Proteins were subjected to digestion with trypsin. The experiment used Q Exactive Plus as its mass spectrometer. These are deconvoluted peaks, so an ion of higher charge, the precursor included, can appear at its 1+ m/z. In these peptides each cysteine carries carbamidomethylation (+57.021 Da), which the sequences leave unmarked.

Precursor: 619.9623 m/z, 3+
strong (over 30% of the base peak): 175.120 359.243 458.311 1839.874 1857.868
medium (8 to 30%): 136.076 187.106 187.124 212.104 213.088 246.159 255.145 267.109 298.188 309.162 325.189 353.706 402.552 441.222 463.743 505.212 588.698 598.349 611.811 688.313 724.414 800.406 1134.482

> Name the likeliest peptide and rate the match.
EEYRQPESDEHVIAR - 99%

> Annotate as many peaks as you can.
{"136.08": "imm. Y", "175.12": "y1", "246.16": "y2", "267.11": "EH internal", "298.19": "y5(2+)", "353.71": "y6-H2O(2+)", "359.24": "y3", "458.31": "y4", "463.74": "y8(2+)", "688.31": "b5-H2O", "724.41": "y6", "800.41": "y13(2+)", "1134.48": "b9"}

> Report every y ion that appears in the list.
y1, y2, y3, y4, y5, y6, y8 and y13.

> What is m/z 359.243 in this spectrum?
Ion: y3. m/z: 359.243. Corresponds to the last 3 residues (IAR), charge 1+.

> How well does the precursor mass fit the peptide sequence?
-0.1 ppm, based on a calculated m/z of 619.9624.